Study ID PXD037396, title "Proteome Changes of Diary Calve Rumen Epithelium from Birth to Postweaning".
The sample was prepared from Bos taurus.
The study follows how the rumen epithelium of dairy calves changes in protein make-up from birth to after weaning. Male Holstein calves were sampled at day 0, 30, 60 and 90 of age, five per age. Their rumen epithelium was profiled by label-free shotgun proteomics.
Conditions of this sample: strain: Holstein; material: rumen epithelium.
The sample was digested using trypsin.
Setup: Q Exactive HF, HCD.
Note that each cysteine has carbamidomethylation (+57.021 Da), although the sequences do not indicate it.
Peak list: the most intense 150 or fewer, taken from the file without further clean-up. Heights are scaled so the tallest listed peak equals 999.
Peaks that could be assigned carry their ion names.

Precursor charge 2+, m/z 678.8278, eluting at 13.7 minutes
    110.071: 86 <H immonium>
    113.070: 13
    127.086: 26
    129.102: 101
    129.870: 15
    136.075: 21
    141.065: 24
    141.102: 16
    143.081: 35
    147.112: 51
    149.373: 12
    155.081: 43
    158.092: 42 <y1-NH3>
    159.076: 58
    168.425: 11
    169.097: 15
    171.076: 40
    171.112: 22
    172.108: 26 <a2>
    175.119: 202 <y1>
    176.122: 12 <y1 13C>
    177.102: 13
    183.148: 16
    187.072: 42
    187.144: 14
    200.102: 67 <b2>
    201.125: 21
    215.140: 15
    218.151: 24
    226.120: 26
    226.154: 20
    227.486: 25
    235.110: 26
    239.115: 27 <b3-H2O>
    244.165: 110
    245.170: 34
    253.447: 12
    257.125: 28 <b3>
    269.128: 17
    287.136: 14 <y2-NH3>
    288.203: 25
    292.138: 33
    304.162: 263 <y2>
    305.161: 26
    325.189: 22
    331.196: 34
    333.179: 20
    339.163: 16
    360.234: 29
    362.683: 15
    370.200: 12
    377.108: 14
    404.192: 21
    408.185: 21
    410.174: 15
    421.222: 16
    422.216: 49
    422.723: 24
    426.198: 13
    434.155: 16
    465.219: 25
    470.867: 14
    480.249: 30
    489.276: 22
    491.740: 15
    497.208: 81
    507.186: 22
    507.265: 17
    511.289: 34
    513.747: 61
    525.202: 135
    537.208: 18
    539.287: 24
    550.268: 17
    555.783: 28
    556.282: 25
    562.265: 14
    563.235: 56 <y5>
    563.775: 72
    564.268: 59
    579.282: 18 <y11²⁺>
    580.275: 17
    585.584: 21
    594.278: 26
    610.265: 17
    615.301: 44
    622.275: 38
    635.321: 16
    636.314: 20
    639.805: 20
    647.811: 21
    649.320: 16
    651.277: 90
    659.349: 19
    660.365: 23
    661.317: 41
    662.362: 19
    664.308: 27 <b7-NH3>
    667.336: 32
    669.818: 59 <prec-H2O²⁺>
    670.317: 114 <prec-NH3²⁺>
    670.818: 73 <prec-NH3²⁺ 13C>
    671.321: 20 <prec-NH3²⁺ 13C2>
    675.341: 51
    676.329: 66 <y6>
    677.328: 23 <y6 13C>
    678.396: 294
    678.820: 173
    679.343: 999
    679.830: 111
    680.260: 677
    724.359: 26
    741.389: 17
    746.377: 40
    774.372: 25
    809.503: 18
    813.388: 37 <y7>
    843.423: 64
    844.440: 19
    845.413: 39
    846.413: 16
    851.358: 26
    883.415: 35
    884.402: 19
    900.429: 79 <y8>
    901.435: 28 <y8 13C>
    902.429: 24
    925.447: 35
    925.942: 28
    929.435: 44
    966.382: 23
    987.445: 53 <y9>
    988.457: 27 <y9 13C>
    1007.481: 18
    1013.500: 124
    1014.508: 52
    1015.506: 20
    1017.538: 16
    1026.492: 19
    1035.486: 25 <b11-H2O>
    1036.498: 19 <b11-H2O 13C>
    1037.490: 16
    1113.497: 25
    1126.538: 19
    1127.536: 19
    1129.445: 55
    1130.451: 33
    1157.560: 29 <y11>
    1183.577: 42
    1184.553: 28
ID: QAGLSSHLSGN[+0.9840]ER
Match confidence: high
Mods: deamidation on N11
Formula: C54H89N19O22
Calculated monoisotopic mass: 1355.6430 Da
Explained intensity: 21%
Cleavages seen: 9 of 12
Taxon: Bos taurus